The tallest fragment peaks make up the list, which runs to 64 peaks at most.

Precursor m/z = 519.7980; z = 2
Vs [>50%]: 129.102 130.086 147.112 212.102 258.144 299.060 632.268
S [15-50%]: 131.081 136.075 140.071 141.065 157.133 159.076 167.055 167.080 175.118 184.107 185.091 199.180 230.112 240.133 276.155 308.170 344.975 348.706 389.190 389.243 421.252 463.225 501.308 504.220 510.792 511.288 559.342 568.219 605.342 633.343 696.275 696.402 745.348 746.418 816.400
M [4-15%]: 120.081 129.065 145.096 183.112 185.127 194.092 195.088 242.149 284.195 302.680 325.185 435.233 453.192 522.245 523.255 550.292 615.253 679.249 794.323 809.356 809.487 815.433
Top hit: QTIHGILEK
ID confidence: 99%
Modified residues: none | Precursor error: -5.3 ppm | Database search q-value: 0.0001 | Species: Mus musculus | Residues the ladder does not order: Q1-T2, G5-I6
Matched peaks:
y1+	147.112
y2+	276.155
y3+	389.243
y5+	559.342
y6+	696.402
y6++	348.706
y7+	809.487
b2+	230.112
y1-H2O+	129.102
y1-NH3+	130.086
y2-H2O+	258.144
b2-H2O+	212.102
b3-H2O+	325.185
b4-NH3+	463.225
b7-NH3+	746.418
parent-H2O++	510.792
parent-NH3++	511.288
internal GIL	284.195
internal IHG	308.170
internal IHGI	421.252

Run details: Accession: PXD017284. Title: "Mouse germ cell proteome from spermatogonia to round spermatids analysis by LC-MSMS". The sample was taken from Mus musculus. Experimental condition: material: male germ cells; fraction: fraction 2. Cleavage enzyme: trypsin. Mass spectrometer: Q Exactive HF. Fragmentation method: HCD.